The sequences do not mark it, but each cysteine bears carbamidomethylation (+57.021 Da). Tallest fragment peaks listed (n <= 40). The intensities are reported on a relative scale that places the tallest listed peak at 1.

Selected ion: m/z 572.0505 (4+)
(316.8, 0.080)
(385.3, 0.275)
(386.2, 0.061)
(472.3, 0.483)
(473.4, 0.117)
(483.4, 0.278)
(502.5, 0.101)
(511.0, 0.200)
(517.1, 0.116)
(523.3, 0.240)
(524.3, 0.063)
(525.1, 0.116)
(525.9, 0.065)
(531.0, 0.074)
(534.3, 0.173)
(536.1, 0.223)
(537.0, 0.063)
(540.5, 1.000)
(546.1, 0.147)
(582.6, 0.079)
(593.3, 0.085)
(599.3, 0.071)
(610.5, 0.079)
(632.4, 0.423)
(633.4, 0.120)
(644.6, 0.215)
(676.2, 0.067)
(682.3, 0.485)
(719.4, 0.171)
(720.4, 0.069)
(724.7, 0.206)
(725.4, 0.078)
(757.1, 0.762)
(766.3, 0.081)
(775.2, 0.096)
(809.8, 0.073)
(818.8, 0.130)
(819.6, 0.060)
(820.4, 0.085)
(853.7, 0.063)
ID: QILGEPIKKDDLDTSCSPIR (secure)
Formula: C97H165N27O34S; Mass error: -0.2 ppm; Cleavages seen: 7 of 19; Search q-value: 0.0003; Residues whose order the peaks leave open: Q1-I2, G4-D13, P18-R20
What each peak is:
m/z 316.8: y5^2
m/z 385.3: y3
m/z 386.2: y3+i
m/z 472.3: y4
m/z 473.4: y4+i
m/z 523.3: b5-H2O or b14^3
m/z 632.4: y5
m/z 633.4: y5+i
m/z 644.6: y17^3
m/z 682.3: y18^3
m/z 719.4: y6
m/z 720.4: y6+i
m/z 775.2: b14-H2O^2
m/z 820.4: y7

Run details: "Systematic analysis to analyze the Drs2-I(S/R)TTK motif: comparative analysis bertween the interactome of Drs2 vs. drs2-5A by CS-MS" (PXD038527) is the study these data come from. The sample was obtained from Saccharomyces cerevisiae. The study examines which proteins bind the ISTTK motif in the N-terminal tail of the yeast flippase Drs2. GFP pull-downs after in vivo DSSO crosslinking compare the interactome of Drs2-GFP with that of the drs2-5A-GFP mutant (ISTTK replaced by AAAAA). Recorded for this sample: material: cells; treatment: DSSO crosslinking 2.5 mM; extract: GFP-Trap pull-down. The protease used was trypsin. Fragment spectra were generated by CID and measured on LTQ Orbitrap Velos. The fragment scans are low resolution (about ±0.5 m/z).